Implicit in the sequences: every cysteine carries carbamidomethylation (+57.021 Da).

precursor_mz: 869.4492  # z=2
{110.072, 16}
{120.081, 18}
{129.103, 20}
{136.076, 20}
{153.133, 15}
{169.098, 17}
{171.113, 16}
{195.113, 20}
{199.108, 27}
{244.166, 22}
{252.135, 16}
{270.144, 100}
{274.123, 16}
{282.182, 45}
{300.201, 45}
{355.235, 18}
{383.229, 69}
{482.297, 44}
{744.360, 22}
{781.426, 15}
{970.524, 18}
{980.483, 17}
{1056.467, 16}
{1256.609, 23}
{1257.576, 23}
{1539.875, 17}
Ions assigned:
153.133	y1 +K(+6)
300.201	y2 +F
744.360	y6
980.483	y8 +HV
1256.609	y10 +FE
199.108	b2 +TP
270.144	b3 +A
383.229	b4 +L
482.297	b5 +V
252.135	b3-H2O
171.113	a2
355.235	a4
169.098	int(PA)
282.182	int(PAL)
110.072	imm(H)
120.081	imm(F)
Peptide candidates:
#1 TPALVFEHVNNTDFK(+6) (0.99)
Modifications: a heavy SILAC label on K15; Molecular formula: C73[13C]6H118N20O24; Monoisotopic mass: 1736.8829 Da; Error: +0.5 ppm; Intensity explained: 73%; Bond coverage: 8 of 14; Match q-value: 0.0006; Taxon: Mus musculus; Residues the ladder does not order: T1-P2, F6-E7, H8-V9, N10-D13

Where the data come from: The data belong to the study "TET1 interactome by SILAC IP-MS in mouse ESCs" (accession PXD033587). Sample species: Mus musculus. Recorded for this sample: material: embryonic stem cells; silac mix: Tet1 FLAG IP (light) vs empty vector IP (heavy). Proteolytic enzyme: trypsin. MS2 spectra: HCD, acquired on LTQ Orbitrap Velos.